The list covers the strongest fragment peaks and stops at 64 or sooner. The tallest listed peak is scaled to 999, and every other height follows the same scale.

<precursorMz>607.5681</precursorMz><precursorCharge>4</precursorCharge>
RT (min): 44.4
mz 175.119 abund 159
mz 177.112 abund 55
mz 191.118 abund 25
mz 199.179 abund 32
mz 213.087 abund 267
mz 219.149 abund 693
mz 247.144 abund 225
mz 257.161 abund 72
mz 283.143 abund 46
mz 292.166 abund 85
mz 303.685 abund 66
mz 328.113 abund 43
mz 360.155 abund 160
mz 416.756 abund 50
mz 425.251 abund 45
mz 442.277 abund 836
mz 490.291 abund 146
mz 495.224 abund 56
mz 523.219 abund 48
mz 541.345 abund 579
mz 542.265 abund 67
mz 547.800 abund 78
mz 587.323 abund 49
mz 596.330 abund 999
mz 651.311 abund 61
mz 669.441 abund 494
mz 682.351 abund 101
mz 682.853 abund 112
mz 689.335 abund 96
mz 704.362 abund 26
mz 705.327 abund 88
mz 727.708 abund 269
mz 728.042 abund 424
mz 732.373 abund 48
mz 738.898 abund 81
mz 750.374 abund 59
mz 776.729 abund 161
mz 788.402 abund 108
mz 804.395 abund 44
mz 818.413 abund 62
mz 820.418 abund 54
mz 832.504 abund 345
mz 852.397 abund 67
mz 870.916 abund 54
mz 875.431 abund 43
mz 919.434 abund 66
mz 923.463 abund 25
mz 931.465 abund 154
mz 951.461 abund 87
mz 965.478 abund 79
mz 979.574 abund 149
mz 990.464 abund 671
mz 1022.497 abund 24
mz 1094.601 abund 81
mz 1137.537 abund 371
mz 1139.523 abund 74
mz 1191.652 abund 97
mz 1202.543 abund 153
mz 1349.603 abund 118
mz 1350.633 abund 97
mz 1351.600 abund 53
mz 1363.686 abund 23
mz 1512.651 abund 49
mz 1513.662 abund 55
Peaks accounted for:
m/z 175.119: y1
m/z 442.277: y4
m/z 541.345: y5
m/z 669.441: y6
m/z 832.504: y7
m/z 416.756: y7++
m/z 979.574: y8
m/z 490.291: y8++
m/z 1094.601: y9
m/z 547.800: y9++
m/z 1191.652: y10
m/z 596.330: y10++
m/z 682.351: y12++
m/z 738.898: y13++
m/z 727.708: y19+++
m/z 776.729: y20+++
m/z 247.144: b2
m/z 788.402: b7
m/z 951.461: b8
m/z 728.042: b19+++
m/z 425.251: y4-NH3
m/z 587.323: y10-H2O++
m/z 219.149: a2
m/z 213.087: internal DP
m/z 292.166: internal YK
m/z 328.113: internal DPD
m/z 360.155: internal PDF
m/z 523.219: internal PDFY
m/z 651.311: internal PDFYK
m/z 682.853: y12++ isotope
Top hit: VFADRAQYLGDPDFYKVPVAR (99%)
Mods: none; Chemical formula: C113H167N29O31; Calculated mass: 2426.2383 Da; Mass error: +2.1 ppm; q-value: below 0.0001; Precursor neutral mass: 2426.243 Da; Order taken from the database: A3-Q7, G10-D11, P18-V19

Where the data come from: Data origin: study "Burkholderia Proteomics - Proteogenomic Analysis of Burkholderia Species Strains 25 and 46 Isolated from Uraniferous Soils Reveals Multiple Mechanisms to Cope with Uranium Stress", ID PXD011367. In terms of species, the sample is from Burkholderia sp. H5.7(2011). Digested with trypsin. Data were collected on Q Exactive.